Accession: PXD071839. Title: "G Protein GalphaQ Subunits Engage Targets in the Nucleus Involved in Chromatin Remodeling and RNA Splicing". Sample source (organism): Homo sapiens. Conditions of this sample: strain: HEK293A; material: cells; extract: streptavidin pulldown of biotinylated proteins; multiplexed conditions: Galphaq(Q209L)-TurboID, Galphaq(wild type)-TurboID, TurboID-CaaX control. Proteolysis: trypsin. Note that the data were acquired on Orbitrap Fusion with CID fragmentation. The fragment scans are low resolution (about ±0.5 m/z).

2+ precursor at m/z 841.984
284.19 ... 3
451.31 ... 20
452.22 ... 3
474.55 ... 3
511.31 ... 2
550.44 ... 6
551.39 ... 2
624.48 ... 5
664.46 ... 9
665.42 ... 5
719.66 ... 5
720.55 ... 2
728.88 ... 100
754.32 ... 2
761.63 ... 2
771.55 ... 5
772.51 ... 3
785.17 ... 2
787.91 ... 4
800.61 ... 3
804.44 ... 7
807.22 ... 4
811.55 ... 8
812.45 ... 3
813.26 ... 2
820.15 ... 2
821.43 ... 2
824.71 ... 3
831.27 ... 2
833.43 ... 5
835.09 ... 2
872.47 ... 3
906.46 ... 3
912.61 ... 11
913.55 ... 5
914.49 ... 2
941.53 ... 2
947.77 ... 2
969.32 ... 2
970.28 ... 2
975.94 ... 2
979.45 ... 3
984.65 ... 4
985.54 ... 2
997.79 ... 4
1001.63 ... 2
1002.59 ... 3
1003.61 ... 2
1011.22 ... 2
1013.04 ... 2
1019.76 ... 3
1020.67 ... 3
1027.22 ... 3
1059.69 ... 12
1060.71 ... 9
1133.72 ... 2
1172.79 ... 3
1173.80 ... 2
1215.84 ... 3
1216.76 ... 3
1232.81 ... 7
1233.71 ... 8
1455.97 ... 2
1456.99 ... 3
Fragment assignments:
m/z 451.31: y1+
m/z 452.22: y1+ isotope
m/z 511.31: b4+
m/z 550.44: y2+
m/z 551.39: y2+ isotope
m/z 624.48: b5+
m/z 664.46: y3+
m/z 728.88: y9++
m/z 771.55: b6+
m/z 772.51: b6+ isotope
m/z 785.17: y10++
m/z 811.55: y4+
m/z 812.45: y4+ isotope
m/z 872.47: b7+
m/z 912.61: y5+
m/z 913.55: y5+ isotope
m/z 1001.63: b8-H2O+
m/z 1002.59: b8-NH3+
m/z 1059.69: y6+
m/z 1060.71: y6+ isotope
m/z 1133.72: b9+
m/z 1172.79: y7+
m/z 1173.80: y7+ isotope
m/z 1215.84: b10-NH3+
m/z 1232.81: b10+
Candidate: NLPWLFTFNVK(tmtpro)
Confidence: firm
Alternatives: none found
PTMs: a TMTpro tag on K11; Calculated mass: 1681.9517 Da; Bonds covered: 9 of 10; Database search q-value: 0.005; Organism: Homo sapiens; Precursor neutral mass: 1681.953 Da